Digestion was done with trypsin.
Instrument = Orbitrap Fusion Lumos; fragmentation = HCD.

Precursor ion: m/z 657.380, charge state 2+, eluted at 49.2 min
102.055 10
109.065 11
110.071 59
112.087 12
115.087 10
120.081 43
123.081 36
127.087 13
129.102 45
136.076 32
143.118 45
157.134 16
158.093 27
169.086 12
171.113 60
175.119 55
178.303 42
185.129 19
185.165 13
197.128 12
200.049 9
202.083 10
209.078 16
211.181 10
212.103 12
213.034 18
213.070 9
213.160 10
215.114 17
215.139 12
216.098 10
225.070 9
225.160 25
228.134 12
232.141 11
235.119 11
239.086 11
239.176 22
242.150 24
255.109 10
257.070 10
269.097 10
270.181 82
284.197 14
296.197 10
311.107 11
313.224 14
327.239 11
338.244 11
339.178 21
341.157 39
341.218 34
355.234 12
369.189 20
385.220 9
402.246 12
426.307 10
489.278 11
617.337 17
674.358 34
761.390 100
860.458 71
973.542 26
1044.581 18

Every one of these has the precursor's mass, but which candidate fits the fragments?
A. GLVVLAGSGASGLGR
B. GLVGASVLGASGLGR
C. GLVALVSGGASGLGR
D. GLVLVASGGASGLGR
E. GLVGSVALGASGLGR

GLVALVSGGASGLGR, option C. Per candidate, the matched b and y ions number 9 for A, 8 for B, 13 for C, 10 for D and 8 for E.

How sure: high
Peak annotations:
175.119 → y1
232.141 → y2
402.246 → y4
489.278 → y5
617.337 → y7
674.358 → y8
761.390 → y9
860.458 → y10
973.542 → y11
1044.581 → y12
171.113 → b2
270.181 → b3
341.218 → b4
158.093 → y1-NH3
215.114 → y2-NH3
385.220 → y4-NH3
143.118 → a2
313.224 → a4
157.134 → int(AL-CO)
185.129 → int(AL)
185.165 → int(LV-CO)
202.083 → int(SGG)
213.160 → int(LV)
216.098 → int(GAS)
228.134 → int(GLG)
284.197 → int(LVA)
112.087 → R-NH3 immonium